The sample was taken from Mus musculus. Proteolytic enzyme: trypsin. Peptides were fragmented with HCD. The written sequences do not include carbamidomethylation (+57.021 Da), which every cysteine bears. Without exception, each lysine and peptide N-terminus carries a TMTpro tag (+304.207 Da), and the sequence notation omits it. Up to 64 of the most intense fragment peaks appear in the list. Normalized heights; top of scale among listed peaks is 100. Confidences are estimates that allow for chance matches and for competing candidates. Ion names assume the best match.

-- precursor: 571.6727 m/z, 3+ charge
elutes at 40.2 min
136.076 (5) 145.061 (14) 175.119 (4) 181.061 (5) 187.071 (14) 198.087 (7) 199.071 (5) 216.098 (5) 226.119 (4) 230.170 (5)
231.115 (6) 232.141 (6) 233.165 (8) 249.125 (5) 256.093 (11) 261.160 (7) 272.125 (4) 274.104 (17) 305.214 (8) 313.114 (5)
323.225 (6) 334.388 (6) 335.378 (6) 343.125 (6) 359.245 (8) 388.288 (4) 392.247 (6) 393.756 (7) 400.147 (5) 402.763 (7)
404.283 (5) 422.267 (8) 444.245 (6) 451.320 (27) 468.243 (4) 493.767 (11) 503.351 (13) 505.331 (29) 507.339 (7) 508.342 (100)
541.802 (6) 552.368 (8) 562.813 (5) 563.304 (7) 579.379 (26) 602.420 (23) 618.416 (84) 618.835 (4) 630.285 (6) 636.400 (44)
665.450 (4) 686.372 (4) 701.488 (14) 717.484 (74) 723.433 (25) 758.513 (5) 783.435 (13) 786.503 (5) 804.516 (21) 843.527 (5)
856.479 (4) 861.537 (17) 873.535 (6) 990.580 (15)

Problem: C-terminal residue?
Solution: K, that is, lysine.

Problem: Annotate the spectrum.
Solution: 451.320 is y1, 508.342 is y2, 579.379 is y3, 636.400 is y4, 723.433 is y5, 392.247 is b1, 505.331 is b2, 618.416 is b3, 717.484 is b4, 804.516 is b5, 861.537 is b6, 990.580 is b7, 786.503 is b5-H2O, 843.527 is b6-H2O, 145.061 is int. SG, 187.071 is int. GE, 198.087 is int. SGA-H2O, 216.098 is int. SGA, 256.093 is int. SGE-H2O, 274.104 is int. SGE, 305.214 is tag ion

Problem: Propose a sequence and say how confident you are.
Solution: SIIVSGESGAGK - very high

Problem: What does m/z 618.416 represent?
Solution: m/z 618.416 is b3: the first 3 residues (SII), charge 1+.

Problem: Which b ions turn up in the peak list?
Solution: b1, b2, b3, b4, b5, b6 and b7.

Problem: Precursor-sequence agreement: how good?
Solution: The calculated m/z equals 571.6728; accordingly, the error equals -0.2 ppm.

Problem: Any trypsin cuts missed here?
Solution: Count: 0.